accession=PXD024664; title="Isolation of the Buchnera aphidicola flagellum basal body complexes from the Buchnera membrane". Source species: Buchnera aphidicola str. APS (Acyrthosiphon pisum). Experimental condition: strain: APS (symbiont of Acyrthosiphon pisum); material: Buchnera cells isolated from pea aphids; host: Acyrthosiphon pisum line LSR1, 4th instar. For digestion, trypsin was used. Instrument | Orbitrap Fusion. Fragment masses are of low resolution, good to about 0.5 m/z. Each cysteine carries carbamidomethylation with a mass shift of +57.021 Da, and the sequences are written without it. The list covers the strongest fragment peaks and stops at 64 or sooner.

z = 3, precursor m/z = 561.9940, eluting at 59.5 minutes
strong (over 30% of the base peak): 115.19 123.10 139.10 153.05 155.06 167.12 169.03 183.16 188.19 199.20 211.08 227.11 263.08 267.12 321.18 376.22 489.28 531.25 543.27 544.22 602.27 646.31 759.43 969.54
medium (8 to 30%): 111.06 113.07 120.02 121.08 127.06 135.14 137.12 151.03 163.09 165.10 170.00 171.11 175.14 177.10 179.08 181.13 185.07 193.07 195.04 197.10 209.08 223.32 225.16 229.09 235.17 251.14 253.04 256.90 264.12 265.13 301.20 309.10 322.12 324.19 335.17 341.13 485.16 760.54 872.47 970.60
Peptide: IIIDFLPIIDNIER - confident
Modifications: none | Formula: C79H130N18O22 | Theoretical neutral mass: 1682.9607 Da | Source protein: Protein GrpE 1 (grpE1, P57340) | Order not shown by the fragments: I3-F5, N11-E13
Ion assignments: 120.02 is F immonium | 175.14 is y1 | 199.20 is a2 | 209.08 is y3^2 or b2-18 | 227.11 is b2 | 485.16 is y8^2 | 531.25 is y4 | 602.27 is b5 | 646.31 is y5 | 759.43 is y6 | 760.54 is y6 isotope | 872.47 is y7 | 969.54 is y8 | 970.60 is y8 isotope